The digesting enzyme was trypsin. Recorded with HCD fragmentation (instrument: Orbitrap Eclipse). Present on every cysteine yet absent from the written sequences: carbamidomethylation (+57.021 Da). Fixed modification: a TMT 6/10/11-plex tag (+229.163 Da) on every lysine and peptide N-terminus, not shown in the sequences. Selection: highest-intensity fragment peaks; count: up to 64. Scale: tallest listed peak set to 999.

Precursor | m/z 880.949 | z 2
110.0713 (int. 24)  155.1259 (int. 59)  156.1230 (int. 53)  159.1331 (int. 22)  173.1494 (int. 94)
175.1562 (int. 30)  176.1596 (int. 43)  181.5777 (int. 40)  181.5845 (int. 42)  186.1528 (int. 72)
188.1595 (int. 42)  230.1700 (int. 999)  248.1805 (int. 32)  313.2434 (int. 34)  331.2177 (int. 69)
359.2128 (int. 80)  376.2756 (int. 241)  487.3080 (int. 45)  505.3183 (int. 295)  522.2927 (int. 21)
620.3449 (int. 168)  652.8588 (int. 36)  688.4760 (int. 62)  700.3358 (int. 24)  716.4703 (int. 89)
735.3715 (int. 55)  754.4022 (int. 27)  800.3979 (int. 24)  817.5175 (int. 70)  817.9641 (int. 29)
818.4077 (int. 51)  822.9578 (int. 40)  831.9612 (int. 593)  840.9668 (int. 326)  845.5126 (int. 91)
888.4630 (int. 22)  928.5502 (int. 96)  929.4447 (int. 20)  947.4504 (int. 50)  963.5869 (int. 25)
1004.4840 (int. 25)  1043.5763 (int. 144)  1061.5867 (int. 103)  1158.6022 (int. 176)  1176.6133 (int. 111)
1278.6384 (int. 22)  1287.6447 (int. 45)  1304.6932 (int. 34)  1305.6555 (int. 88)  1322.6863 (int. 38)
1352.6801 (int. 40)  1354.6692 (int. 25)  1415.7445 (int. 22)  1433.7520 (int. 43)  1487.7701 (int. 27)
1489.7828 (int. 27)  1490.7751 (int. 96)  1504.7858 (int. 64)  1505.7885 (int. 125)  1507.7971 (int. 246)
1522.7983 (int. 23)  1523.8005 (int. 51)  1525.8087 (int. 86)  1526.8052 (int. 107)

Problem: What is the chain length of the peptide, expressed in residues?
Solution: Length: 8 residues.

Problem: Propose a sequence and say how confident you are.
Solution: EKET(+79.97)DDEK (0.99)

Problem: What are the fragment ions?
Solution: [(230.1700, "whole tag"), (831.9612, "parent-H3PO4++"), (505.3183, "y2"), (376.2756, "y1"), (1158.6022, "b6-H3PO4"), (620.3449, "y3"), (1043.5763, "b5-H3PO4"), (928.5502, "b4-H3PO4"), (845.5126, "b3"), (716.4703, "b2"), (359.2128, "b1"), (817.5175, "a3"), (331.2177, "a1"), (688.4760, "a2"), (735.3715, "y4"), (818.4077, "y5-H3PO4"), (947.4504, "y6-H3PO4"), (1287.6447, "b7-H3PO4"), (487.3080, "y2-H2O"), (652.8588, "y7-H3PO4++"), (522.2927, "b5-H3PO4++")]

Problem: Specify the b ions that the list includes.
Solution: b1, b2 and b3.